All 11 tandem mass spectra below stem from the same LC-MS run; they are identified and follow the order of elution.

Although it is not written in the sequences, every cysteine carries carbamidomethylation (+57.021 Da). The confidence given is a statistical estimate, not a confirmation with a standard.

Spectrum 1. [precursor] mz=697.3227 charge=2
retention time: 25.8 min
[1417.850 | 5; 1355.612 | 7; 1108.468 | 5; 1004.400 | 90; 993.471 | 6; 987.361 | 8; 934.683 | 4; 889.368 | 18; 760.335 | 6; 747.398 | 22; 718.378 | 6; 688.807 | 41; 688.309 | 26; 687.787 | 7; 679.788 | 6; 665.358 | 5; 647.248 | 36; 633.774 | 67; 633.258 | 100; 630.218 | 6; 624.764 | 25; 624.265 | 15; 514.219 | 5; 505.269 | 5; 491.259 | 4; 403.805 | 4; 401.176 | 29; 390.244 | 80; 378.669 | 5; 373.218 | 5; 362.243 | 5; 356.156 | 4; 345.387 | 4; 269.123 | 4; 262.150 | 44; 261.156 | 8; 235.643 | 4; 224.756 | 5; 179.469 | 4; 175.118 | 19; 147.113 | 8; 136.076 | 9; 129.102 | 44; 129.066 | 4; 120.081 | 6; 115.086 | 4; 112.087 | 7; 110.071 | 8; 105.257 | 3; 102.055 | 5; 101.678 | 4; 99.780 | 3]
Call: REDMDLEDSRK - secure, 99%
PTMs: none
Theoretical neutral mass: 1392.6303 Da
Stretches of unproven order: R1-D3, M4-D5, S9-R10
Peak annotations: {"147.113": "y1 +K", "390.244": "y3 +SR", "505.269": "y4 +D", "747.398": "y6 +LE", "993.471": "y8 +MD", "401.176": "b3 +RED", "647.248": "b5 +MD", "760.335": "b6 +L", "889.368": "b7 +E", "1004.400": "b8 +D", "624.265": "b10²⁺ +SR", "129.102": "y1-H2O", "373.218": "y3-NH3", "269.123": "b2-NH3", "630.218": "b5-NH3", "987.361": "b8-NH3", "688.309": "precursor-H2O²⁺", "688.807": "precursor-NH3²⁺", "102.055": "immonium E", "112.087": "immonium R-NH3"}

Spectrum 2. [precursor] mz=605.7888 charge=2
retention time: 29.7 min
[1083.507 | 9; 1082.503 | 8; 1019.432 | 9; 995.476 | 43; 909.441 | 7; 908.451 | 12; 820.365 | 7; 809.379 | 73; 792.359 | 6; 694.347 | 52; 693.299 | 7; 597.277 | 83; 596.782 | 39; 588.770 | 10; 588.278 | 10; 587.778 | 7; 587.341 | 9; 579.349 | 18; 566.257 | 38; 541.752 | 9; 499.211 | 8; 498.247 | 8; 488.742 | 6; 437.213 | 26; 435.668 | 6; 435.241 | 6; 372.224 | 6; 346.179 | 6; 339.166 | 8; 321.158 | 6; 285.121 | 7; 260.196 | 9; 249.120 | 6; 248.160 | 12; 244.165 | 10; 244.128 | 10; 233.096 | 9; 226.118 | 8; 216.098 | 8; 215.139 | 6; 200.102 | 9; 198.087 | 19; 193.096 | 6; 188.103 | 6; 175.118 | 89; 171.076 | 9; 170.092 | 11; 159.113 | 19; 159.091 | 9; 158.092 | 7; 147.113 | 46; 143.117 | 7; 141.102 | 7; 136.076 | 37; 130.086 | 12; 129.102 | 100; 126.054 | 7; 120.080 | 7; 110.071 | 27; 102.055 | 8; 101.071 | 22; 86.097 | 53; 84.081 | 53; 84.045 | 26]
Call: QSSVDKEFDR - secure, 99%
PTMs: none
Theoretical neutral mass: 1209.5626 Da
Stretches of unproven order: F8-D9
Peak annotations: {"175.118": "y1 +R", "437.213": "y3 +FD", "566.257": "y4 +E", "694.347": "y5 +K", "809.379": "y6 +D", "908.451": "y7 +V", "995.476": "y8 +S", "498.247": "y8²⁺", "1082.503": "y9 +S", "541.752": "y9²⁺", "216.098": "b2 +QS", "158.092": "y1-NH3", "339.166": "y5-NH3²⁺", "792.359": "y6-NH3", "198.087": "b2-H2O", "285.121": "b3-H2O", "499.211": "b5-H2O", "1019.432": "b9-NH3", "101.071": "a1", "188.103": "a2", "596.782": "precursor-H2O²⁺", "597.277": "precursor-NH3²⁺", "244.128": "int(DK)", "84.045": "immonium E-H2O", "84.081": "immonium K-NH3", "102.055": "immonium E", "120.080": "immonium F", "1083.507": "y9 M+1"}

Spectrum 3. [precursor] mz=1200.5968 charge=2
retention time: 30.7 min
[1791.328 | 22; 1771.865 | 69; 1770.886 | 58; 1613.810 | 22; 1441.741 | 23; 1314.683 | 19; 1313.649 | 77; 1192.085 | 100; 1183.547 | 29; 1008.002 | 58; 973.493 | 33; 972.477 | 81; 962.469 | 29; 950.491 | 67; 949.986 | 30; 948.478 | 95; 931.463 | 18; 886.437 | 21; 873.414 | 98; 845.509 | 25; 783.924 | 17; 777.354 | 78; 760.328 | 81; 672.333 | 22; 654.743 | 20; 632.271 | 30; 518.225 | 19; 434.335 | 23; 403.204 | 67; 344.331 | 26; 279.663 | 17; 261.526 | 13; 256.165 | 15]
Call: VSAEDKGTGNKNNIVIQNDNNR - probable, 90%
PTMs: none
Theoretical neutral mass: 2399.1789 Da
Stretches of unproven order: V1-D5, G7-N10, N12-I14, N20-R22
Peak annotations: {"403.204": "y3 +NNR", "518.225": "y4 +D", "632.271": "y5 +N", "760.328": "y6 +Q", "873.414": "y7 +I", "972.477": "y8 +V", "1313.649": "y11 +NNI", "1441.741": "y12 +K", "1770.886": "y16", "949.986": "y17²⁺ +K", "1192.085": "precursor-NH3²⁺", "950.491": "y17²⁺ M+1"}

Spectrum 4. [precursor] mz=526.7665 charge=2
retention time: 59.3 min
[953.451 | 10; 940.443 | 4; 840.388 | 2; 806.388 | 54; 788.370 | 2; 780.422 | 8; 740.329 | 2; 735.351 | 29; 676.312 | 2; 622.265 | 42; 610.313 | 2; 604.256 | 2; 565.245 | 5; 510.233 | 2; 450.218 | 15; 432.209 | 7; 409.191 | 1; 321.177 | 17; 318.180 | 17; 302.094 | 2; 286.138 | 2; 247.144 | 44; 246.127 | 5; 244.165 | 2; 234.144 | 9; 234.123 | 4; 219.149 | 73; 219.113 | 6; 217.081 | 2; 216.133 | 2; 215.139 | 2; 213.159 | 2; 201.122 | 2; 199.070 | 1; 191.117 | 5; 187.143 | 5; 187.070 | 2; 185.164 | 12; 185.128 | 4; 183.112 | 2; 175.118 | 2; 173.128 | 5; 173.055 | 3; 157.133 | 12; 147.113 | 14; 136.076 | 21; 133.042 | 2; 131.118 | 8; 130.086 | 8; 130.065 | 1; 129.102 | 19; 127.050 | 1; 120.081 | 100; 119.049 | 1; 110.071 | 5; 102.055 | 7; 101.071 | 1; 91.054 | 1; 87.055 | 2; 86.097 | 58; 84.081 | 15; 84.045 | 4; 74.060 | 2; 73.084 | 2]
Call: VFAIGDESSK - secure, 99%
PTMs: none
Theoretical neutral mass: 1051.5186 Da
Stretches of unproven order: none
Peak annotations: {"147.113": "y1 +K", "234.144": "y2 +S", "321.177": "y3 +S", "450.218": "y4 +E", "565.245": "y5 +D", "622.265": "y6 +G", "735.351": "y7 +I", "806.388": "y8 +A", "953.451": "y9 +F", "247.144": "b2 +VF", "318.180": "b3 +A", "129.102": "y1-H2O", "130.086": "y1-NH3", "216.133": "y2-H2O", "432.209": "y4-H2O", "604.256": "y6-H2O", "788.370": "y8-H2O", "219.149": "a2", "157.133": "int(AI-CO)", "173.055": "int(GD)", "185.128": "int(AI)", "191.117": "int(FA-CO)", "199.070": "int(ES-H2O)", "217.081": "int(ES)", "219.113": "int(FA)", "286.138": "int(IGD)", "84.045": "immonium E-H2O", "84.081": "immonium K-NH3", "86.097": "immonium L/I", "102.055": "immonium E", "120.081": "immonium F"}

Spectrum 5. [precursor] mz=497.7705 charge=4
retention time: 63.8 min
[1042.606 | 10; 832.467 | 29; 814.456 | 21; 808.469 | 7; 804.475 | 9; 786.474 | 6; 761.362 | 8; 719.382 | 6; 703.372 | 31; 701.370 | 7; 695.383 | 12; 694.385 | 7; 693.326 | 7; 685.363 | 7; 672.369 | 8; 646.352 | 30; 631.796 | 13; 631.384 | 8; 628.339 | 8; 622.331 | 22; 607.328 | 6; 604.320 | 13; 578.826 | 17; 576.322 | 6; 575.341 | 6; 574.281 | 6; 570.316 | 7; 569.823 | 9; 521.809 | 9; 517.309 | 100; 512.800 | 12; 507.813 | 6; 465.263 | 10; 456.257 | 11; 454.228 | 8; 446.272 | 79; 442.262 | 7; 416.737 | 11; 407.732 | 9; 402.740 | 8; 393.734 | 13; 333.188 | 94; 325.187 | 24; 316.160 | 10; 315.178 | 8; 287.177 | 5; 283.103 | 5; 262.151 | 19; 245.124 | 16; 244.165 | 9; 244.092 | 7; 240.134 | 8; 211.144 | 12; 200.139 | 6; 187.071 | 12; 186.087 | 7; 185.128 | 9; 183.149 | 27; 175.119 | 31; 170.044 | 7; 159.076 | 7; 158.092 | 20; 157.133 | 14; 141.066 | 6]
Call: EKLNHPLPLNEGEALASR - secure, 99%
PTMs: none
Theoretical neutral mass: 1987.0487 Da
Stretches of unproven order: E1-H5
Peak annotations: {"175.119": "y1 +R", "262.151": "y2 +S", "333.188": "y3 +A", "446.272": "y4 +L", "517.309": "y5 +A", "646.352": "y6 +E", "703.372": "y7 +G", "622.331": "b5", "719.382": "b6 +P", "832.467": "b7 +L", "416.737": "b7²⁺", "465.263": "b8²⁺ +P", "1042.606": "b9 +L", "521.809": "b9²⁺", "578.826": "b10²⁺ +N", "158.092": "y1-NH3", "245.124": "y2-NH3", "315.178": "y3-H2O", "316.160": "y3-NH3", "628.339": "y6-H2O", "685.363": "y7-H2O", "240.134": "b2-H2O", "604.320": "b5-H2O", "701.370": "b6-H2O", "814.456": "b7-H2O", "407.732": "b7-H2O²⁺", "456.257": "b8-H2O²⁺", "512.800": "b9-H2O²⁺", "569.823": "b10-H2O²⁺", "570.316": "b10-NH3²⁺", "804.475": "a7", "141.066": "int(AS-H2O)", "157.133": "int(AL-CO)", "159.076": "int(AS)", "183.149": "int(PL-CO)", "185.128": "int(AL)", "187.071": "int(EG)", "211.144": "int(PL)", "244.092": "int(NE)", "325.187": "int(PLN)", "454.228": "int(PLNE)"}

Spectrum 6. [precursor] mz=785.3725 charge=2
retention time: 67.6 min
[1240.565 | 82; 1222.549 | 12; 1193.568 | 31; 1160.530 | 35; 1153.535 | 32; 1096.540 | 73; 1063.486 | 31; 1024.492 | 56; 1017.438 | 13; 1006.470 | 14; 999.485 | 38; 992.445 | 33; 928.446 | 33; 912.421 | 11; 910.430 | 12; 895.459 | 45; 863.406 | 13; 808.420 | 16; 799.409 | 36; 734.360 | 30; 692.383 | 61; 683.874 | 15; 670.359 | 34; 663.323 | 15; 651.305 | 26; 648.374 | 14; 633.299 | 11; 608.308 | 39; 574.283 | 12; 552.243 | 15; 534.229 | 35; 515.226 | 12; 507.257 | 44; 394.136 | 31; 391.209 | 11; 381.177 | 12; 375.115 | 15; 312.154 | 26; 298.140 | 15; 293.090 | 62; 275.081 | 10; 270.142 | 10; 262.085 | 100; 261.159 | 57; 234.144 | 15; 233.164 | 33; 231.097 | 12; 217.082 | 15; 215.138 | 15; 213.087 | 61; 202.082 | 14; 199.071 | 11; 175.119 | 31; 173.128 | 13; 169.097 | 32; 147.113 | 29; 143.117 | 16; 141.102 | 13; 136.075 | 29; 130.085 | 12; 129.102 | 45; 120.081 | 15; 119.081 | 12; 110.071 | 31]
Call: ETVSEESSLTCLSK - secure, 99%
PTMs: only the fixed ones
Theoretical neutral mass: 1568.7240 Da
Stretches of unproven order: E1-T2, S8-L9, C11-L12
Peak annotations: {"147.113": "y1 +K", "234.144": "y2 +S", "507.257": "y4 +CL", "608.308": "y5 +T", "808.420": "y7 +SL", "895.459": "y8 +S", "1024.492": "y9 +E", "1153.535": "y10 +E", "1240.565": "y11 +S", "231.097": "b2 +ET", "1063.486": "b10", "129.102": "y1-H2O", "130.085": "y1-NH3", "1006.470": "y9-H2O", "1222.549": "y11-H2O", "213.087": "b2-H2O", "312.154": "b3-H2O"}

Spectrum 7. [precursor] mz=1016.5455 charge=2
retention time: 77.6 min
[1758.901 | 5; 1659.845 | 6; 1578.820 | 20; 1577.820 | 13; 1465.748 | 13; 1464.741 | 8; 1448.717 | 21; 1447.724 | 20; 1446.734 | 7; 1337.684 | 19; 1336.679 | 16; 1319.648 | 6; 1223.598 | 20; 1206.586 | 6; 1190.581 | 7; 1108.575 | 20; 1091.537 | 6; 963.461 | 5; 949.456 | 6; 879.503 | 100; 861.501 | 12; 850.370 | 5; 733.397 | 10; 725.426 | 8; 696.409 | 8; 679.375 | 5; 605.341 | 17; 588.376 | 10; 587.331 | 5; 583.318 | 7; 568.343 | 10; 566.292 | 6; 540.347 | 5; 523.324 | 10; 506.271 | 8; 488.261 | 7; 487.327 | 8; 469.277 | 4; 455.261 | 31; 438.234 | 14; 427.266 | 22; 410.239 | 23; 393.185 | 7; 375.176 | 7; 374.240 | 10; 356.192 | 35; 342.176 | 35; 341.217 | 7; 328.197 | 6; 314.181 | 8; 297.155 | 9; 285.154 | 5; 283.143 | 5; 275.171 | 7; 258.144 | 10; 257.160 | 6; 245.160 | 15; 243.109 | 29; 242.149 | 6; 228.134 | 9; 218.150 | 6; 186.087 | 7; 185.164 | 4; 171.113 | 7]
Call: IGGQVIQLDGGDPGHTIVQK - secure, 99%
PTMs: none
Theoretical neutral mass: 2031.0749 Da
Stretches of unproven order: I1-G2, G10-D12, P13-G14, Q19-K20
Peak annotations: {"275.171": "y2 +QK", "374.240": "y3 +V", "487.327": "y4 +I", "588.376": "y5 +T", "725.426": "y6 +H", "879.503": "y8 +PG", "1108.575": "y11 +GGD", "1223.598": "y12 +D", "1336.679": "y13 +L", "1464.741": "y14 +Q", "1577.820": "y15 +I", "171.113": "b2 +IG", "228.134": "b3 +G", "356.192": "b4 +Q", "455.261": "b5 +V", "568.343": "b6 +I", "696.409": "b7 +Q", "257.160": "y2-H2O", "258.144": "y2-NH3", "861.501": "y8-H2O", "1091.537": "y11-NH3", "1206.586": "y12-NH3", "1319.648": "y13-NH3", "1446.734": "y14-H2O", "1447.724": "y14-NH3", "438.234": "b5-NH3", "679.375": "b7-NH3", "328.197": "a4", "427.266": "a5", "540.347": "a6", "186.087": "int(GQ)", "242.149": "int(IQ)", "243.109": "int(GGQ)", "285.154": "int(GQV)", "341.217": "int(QVI)", "342.176": "int(GGQV)", "393.185": "int(PGHT)", "469.277": "int(QVIQ)", "506.271": "int(PGHTI)", "605.341": "int(PGHTIV)", "1337.684": "y13 M+1", "1448.717": "y14-NH3 M+1", "1465.748": "y14 M+1", "1578.820": "y15 M+1"}

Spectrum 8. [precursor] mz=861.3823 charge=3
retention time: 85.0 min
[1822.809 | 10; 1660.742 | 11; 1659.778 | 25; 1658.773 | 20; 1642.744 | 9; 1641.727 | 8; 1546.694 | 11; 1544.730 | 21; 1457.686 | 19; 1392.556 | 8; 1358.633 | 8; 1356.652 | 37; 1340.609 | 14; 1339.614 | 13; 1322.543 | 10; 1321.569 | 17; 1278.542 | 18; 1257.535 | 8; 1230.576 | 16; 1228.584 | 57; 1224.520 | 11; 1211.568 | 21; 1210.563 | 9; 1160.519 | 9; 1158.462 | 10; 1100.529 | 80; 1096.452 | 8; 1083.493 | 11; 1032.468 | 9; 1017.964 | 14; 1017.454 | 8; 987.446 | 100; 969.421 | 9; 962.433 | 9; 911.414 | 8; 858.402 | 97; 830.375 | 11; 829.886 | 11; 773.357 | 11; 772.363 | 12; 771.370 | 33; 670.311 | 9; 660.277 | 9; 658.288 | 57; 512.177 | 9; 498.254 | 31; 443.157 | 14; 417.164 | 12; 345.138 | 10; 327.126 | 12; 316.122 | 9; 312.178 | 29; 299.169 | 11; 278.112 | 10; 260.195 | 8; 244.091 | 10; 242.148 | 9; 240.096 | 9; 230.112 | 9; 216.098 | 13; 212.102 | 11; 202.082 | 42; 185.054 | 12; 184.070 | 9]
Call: NSNTDQTYNSTQQLESLCWHR - secure, 99%
PTMs: only the fixed ones
Theoretical neutral mass: 2581.1252 Da
Stretches of unproven order: N1-S2, D5-T7, H20-R21
Peak annotations: {"312.178": "y2 +HR", "498.254": "y3 +W", "658.288": "y4 +C", "771.370": "y5 +L", "858.402": "y6 +S", "987.446": "y7 +E", "1100.529": "y8 +L", "1228.584": "y9 +Q", "1356.652": "y10 +Q", "1457.686": "y11 +T", "1544.730": "y12 +S", "1658.773": "y13 +N", "829.886": "y13²⁺", "911.414": "y14²⁺ +Y", "1083.493": "y17²⁺ +DQT", "202.082": "b2 +NS", "316.122": "b3 +N", "969.421": "y7-H2O", "1210.563": "y9-H2O", "1211.568": "y9-NH3", "1339.614": "y10-NH3", "670.311": "y10-NH3²⁺", "1641.727": "y13-NH3", "1017.454": "y16-NH3²⁺", "184.070": "b2-H2O", "185.054": "b2-NH3", "212.102": "int(QT-H2O)", "216.098": "int(NT)", "230.112": "int(QT)", "242.148": "int(QL)", "244.091": "int(DQ)", "278.112": "int(YN)", "345.138": "int(TDQ)", "1017.964": "y16-NH3²⁺ M+1", "1340.609": "y10-NH3 M+1", "1642.744": "y13-NH3 M+1", "1659.778": "y13 M+1"}

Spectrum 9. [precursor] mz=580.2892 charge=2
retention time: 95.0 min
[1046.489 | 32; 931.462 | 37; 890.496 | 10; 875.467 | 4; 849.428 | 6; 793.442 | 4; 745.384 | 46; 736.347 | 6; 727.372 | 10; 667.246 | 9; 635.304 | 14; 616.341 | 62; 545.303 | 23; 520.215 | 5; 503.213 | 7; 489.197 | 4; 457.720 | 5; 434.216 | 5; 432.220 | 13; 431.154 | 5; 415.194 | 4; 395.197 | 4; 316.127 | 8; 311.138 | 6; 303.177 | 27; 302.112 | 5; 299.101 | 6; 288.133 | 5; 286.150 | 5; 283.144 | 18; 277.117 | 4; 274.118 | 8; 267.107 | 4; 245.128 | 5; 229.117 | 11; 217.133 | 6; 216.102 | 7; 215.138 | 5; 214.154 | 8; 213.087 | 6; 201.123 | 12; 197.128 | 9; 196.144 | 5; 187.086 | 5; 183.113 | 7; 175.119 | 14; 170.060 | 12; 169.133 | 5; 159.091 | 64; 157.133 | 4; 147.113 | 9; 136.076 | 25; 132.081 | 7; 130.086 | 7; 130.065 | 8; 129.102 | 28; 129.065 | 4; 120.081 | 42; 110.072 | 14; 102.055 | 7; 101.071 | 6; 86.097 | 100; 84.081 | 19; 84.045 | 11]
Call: IDWEALEQR - secure, 99%
PTMs: none
Theoretical neutral mass: 1158.5669 Da
Stretches of unproven order: none
Peak annotations: {"175.119": "y1 +R", "303.177": "y2 +Q", "432.220": "y3 +E", "545.303": "y4 +L", "616.341": "y5 +A", "745.384": "y6 +E", "931.462": "y7 +W", "1046.489": "y8 +D", "229.117": "b2 +ID", "415.194": "b3 +W", "286.150": "y2-NH3", "727.372": "y6-H2O", "457.720": "y7-NH3²⁺", "201.123": "a2", "274.118": "int(DW-CO)", "288.133": "int(WE-CO)", "302.112": "int(DW)", "316.127": "int(WE)", "431.154": "int(DWE)", "84.045": "immonium E-H2O", "86.097": "immonium L/I", "101.071": "immonium Q", "102.055": "immonium E", "159.091": "immonium W"}

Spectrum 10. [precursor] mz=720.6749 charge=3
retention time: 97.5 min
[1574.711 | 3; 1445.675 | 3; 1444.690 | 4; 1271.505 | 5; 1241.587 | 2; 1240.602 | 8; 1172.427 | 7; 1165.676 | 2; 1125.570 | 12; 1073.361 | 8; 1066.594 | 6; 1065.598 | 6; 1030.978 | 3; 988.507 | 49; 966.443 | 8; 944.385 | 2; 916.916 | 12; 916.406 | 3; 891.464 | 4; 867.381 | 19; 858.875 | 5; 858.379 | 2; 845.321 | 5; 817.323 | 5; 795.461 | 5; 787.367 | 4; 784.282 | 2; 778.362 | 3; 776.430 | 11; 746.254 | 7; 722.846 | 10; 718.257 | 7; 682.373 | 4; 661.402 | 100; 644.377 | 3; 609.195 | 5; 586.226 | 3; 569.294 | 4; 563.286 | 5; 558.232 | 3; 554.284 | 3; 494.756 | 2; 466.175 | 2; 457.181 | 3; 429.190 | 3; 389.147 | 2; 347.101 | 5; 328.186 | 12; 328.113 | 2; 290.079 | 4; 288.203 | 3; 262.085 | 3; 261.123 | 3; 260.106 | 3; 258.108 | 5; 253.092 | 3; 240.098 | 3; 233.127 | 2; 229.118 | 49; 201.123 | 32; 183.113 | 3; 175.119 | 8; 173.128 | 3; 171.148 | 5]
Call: VEVVCEGFDHPDDPYILR - secure, 99%
PTMs: only the fixed ones
Theoretical neutral mass: 2158.9994 Da
Stretches of unproven order: G7-F8, P14-I16
Peak annotations: {"175.119": "y1 +R", "288.203": "y2 +L", "661.402": "y5 +PYI", "776.430": "y6 +D", "891.464": "y7 +D", "988.507": "y8 +P", "494.756": "y8²⁺", "1125.570": "y9 +H", "563.286": "y9²⁺", "1240.602": "y10 +D", "1444.690": "y12 +GF", "722.846": "y12²⁺", "787.367": "y13²⁺ +E", "867.381": "y14²⁺ +C", "916.916": "y15²⁺ +V", "966.443": "y16²⁺ +V", "1030.978": "y17²⁺ +E", "229.118": "b2 +VE", "328.186": "b3 +V", "644.377": "y5-NH3", "554.284": "y9-H2O²⁺", "778.362": "y13-H2O²⁺", "858.379": "y14-H2O²⁺", "858.875": "y14-NH3²⁺", "201.123": "a2", "233.127": "int(PY-CO)", "253.092": "int(DH)", "260.106": "int(VC)", "261.123": "int(PY)", "262.085": "int(CE-CO)", "290.079": "int(CE)", "328.113": "int(PDD)", "347.101": "int(CEG)", "389.147": "int(VCE)", "457.181": "int(GFDH)"}

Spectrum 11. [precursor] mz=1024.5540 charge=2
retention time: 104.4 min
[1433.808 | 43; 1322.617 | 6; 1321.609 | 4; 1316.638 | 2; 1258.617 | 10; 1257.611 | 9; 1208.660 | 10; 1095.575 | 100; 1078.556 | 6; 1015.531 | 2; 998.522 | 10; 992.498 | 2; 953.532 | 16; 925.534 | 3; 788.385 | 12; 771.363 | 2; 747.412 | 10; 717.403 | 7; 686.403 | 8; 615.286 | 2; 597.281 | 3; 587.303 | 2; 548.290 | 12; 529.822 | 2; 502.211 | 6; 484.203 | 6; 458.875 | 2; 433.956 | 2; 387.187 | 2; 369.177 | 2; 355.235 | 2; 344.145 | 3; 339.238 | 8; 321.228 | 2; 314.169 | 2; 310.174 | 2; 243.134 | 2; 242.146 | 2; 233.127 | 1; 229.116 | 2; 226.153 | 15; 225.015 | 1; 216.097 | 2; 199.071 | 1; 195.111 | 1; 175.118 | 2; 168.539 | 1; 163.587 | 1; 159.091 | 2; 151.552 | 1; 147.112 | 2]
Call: GTIDDIPKLPPLPGTETQR - probable, 90%
PTMs: none
Theoretical neutral mass: 2047.0950 Da
Stretches of unproven order: G1-D4, P7-K8, P11-L12, P13-Q18
Peak annotations: {"175.118": "y1 +R", "788.385": "y7", "998.522": "y9 +PL", "1095.575": "y10 +P", "548.290": "y10²⁺", "1208.660": "y11 +L", "1433.808": "y13 +PK", "717.403": "y13²⁺", "387.187": "b4", "502.211": "b5 +D", "953.532": "b9", "771.363": "y7-NH3", "1078.556": "y10-NH3", "369.177": "b4-H2O", "484.203": "b5-H2O", "597.281": "b6-H2O", "925.534": "a9", "195.111": "int(PP)", "226.153": "int(PK)", "229.116": "int(ID)", "339.238": "int(IPK)", "344.145": "int(IDD)"}

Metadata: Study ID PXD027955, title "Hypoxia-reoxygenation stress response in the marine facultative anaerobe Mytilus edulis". Organism: Mytilus edulis. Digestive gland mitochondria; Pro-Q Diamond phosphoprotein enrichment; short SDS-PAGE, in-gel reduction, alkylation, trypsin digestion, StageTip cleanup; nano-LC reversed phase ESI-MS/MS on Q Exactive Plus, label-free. The sample was digested using trypsin.